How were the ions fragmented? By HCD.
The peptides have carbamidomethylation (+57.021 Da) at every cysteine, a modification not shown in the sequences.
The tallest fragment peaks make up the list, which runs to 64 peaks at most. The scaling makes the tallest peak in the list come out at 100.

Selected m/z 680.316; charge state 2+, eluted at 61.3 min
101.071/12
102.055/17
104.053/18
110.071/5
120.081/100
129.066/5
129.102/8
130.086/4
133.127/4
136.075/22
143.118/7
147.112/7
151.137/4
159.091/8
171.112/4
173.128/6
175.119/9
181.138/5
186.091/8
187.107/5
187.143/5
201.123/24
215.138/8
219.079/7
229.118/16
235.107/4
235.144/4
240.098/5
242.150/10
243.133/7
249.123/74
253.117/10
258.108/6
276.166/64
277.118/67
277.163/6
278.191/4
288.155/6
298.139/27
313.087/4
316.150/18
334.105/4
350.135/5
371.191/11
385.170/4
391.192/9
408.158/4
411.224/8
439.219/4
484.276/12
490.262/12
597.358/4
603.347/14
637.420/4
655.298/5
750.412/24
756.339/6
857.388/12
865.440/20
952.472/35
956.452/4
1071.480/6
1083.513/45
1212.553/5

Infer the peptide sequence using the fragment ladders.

The precursor at m/z 680.316 with charge 2+ has a neutral mass of 1358.617 Da.

y series, C-terminal end first, starting from the mass of water plus a proton (19.018):
y1 175.119: +156.101 = R
y2 276.166: +101.047 = T
y3 391.192: +115.026 = D
y4 490.262: +99.070 = V
y5 603.347: +113.085 = L/I
y6 750.412: +147.065 = F
y7 865.440: +115.028 = D
y8 952.472: +87.032 = S
y9 1083.513: +131.041 = M
y10 1212.553: +129.040 = E
End of the y ladder to MH+: 147.07 = F

In the b series, reading runs from the N-terminus and begins at a proton (1.007):
b2 277.118: +276.111 = a gap consistent with E + F
b3 408.158: +131.040 = M

Spectrum assigned to FEMSDFIVDTR (calc. 1358.618 Da). The mass differences alone cannot distinguish L from I.

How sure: 0.99
Annotation: 102.06: E immonium | 104.05: M immonium | 120.08: F immonium | 175.12: y(1) | 219.08: MS internal | 249.12: a(2) | 276.17: y(2) | 277.12: b(2) | 298.14: VDT-H2O internal | 316.15: VDT internal | 334.11: MSD internal | 350.14: SDF internal | 391.19: y(3) | 408.16: b(3) | 490.26: y(4) | 603.35: y(5) | 750.41: y(6) | 865.44: y(7) | 952.47: y(8) | 1083.51: y(9) | 1212.55: y(10)